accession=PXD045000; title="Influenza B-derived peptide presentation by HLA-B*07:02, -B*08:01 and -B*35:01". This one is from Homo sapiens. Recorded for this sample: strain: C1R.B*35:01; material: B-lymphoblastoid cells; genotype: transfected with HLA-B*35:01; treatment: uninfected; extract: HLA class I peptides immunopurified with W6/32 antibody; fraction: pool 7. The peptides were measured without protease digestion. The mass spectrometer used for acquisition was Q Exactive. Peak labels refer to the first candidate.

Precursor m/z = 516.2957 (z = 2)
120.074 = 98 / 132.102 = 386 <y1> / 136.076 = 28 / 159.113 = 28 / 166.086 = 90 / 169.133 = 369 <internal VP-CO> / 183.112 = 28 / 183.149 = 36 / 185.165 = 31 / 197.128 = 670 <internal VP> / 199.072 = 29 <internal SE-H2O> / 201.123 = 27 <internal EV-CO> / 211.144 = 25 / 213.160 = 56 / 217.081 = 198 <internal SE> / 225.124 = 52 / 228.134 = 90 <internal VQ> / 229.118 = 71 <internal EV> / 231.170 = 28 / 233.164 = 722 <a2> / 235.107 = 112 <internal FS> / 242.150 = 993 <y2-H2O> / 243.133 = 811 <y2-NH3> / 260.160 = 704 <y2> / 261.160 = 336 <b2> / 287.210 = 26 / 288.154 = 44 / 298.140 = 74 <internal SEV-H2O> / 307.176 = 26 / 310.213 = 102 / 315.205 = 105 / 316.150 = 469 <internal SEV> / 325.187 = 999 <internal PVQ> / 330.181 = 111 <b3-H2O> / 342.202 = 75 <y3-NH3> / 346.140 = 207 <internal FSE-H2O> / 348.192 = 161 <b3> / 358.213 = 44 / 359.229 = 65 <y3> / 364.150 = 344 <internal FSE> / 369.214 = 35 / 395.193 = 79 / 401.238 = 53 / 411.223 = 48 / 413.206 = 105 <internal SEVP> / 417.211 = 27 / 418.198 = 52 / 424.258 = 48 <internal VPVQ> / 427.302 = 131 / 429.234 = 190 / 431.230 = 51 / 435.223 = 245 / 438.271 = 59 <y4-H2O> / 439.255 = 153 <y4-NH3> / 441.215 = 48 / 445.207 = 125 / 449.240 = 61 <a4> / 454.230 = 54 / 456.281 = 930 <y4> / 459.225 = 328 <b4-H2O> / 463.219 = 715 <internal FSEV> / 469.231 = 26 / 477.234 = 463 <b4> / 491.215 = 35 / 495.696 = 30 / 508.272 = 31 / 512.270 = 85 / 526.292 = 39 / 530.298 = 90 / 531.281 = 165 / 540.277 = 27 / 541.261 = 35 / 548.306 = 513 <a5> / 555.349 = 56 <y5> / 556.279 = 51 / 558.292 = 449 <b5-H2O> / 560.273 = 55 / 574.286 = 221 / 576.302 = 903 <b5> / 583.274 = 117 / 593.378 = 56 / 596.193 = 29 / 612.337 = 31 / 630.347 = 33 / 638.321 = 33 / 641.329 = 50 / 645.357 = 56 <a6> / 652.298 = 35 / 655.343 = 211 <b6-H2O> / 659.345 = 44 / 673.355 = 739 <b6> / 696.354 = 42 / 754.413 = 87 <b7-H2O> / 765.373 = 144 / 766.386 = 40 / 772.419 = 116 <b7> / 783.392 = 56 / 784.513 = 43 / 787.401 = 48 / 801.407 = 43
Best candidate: IFSEVPVQL, probability 99%
Mods: none | Formula: C49H78N10O14 | Theoretical neutral mass: 1030.5699 Da | Precursor error: +6.7 ppm | Protein's organism: Homo sapiens